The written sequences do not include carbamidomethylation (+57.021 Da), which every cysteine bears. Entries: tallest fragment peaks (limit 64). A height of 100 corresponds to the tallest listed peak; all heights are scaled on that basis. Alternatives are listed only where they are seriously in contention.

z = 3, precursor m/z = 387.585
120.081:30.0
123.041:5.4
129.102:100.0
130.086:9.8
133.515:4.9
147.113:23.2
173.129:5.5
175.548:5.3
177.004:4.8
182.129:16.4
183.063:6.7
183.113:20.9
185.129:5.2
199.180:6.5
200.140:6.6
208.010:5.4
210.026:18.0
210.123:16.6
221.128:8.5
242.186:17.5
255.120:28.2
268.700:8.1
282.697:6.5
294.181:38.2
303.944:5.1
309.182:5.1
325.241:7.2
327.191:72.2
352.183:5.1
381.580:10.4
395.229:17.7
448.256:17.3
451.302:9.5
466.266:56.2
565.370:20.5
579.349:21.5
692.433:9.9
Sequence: QVLKIIATFK
Chance of being right: 99%
Not ruled out: nothing close
Modifications: none; Share of listed intensity explained: 64%; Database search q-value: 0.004; Source protein: YTH domain-containing family protein 3 (Ythdf3, Q8BYK6); Taxon: Mus musculus; Precursor neutral mass: 1159.733 Da; Order taken from the database: Q1-K4
What each peak is:
120.081:30.0 "immonium F"
123.041:5.4 "unassigned"
129.102:100.0 "y(1)-H2O+"
130.086:9.8 "y(1)-NH3+"
133.515:4.9 "unassigned"
147.113:23.2 "y(1)+"
173.129:5.5 "unassigned"
175.548:5.3 "unassigned"
177.004:4.8 "unassigned"
182.129:16.4 "unassigned"
183.063:6.7 "unassigned"
183.113:20.9 "unassigned"
185.129:5.2 "IA internal"
199.180:6.5 "unassigned"
200.140:6.6 "a(2)+"
208.010:5.4 "unassigned"
210.026:18.0 "unassigned"
210.123:16.6 "b(2)-H2O+"
221.128:8.5 "unassigned"
242.186:17.5 "LK internal"
255.120:28.2 "unassigned"
268.700:8.1 "unassigned"
282.697:6.5 "b(5)-H2O++"
294.181:38.2 "y(2)+"
303.944:5.1 "unassigned"
309.182:5.1 "unassigned"
325.241:7.2 "unassigned"
327.191:72.2 "unassigned"
352.183:5.1 "unassigned"
381.580:10.4 "p-H2O+++"
395.229:17.7 "y(3)+"
448.256:17.3 "y(4)-H2O+"
451.302:9.5 "b(4)-H2O+"
466.266:56.2 "y(4)+"
565.370:20.5 "b(5)-NH3+"
579.349:21.5 "y(5)+"
692.433:9.9 "y(6)+"

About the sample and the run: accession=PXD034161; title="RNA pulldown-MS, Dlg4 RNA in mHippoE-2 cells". Sample: Mus musculus. Sample conditions: strain: mHippoE-2; material: hippocampal cell line lysate; extract: RNA pulldown, streptavidin-agarose, biotin elution. Peptides were generated by digestion with trypsin. Data acquired on Q Exactive HF.